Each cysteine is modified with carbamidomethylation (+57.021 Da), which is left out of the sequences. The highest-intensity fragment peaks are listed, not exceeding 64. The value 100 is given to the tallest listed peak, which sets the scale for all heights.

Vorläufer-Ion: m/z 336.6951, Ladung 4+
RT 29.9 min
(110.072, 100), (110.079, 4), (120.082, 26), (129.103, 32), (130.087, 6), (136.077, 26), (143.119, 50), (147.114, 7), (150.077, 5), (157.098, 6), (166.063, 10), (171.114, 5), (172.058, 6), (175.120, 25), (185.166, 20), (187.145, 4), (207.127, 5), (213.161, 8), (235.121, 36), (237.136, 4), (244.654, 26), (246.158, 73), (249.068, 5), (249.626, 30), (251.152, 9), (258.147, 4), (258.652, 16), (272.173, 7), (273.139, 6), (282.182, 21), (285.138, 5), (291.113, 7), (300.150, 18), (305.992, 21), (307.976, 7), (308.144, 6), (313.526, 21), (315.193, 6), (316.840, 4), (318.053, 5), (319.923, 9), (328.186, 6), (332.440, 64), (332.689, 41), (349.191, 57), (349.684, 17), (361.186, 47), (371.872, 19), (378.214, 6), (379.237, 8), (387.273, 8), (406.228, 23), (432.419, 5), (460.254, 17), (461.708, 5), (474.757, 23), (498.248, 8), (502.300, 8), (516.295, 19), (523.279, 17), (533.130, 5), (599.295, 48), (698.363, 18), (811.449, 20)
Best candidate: KGIPHLVTHDAR (near certain, 99%)
Modified residues: none; Error: +3.2 ppm; Explained intensity: 71%; Cleavages seen: 9 of 11; Observed mass: 1342.751 Da; Order not fixed by the main ion series: K1-I3
Peak identities: {"110.072": "H immonium", "246.158": "y2", "332.440": "parent-NH3(4+)", "349.191": "y9(3+)", "143.119": "internal GI-CO", "599.295": "y5", "361.186": "y3", "332.689": "parent-NH3(4+) 13C", "235.121": "internal PH", "249.626": "y4(2+)", "175.120": "y1", "474.757": "y8(2+)", "406.228": "y7(2+)", "282.182": "b3-NH3", "811.449": "y7", "185.166": "internal LV-CO", "516.295": "b5-NH3", "300.150": "y5(2+)", "698.363": "y6", "349.684": "y6(2+)", "523.279": "y9(2+)", "258.652": "b5-NH3(2+)", "251.152": "internal HL", "498.248": "y4", "379.237": "b4-NH3", "213.161": "internal LV", "315.193": "b6-NH3(2+)", "207.127": "internal PH-CO", "171.114": "internal GI", "316.840": "y8(3+)"}

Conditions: This one is from Homo sapiens. Tandem mass spectra were obtained by HCD.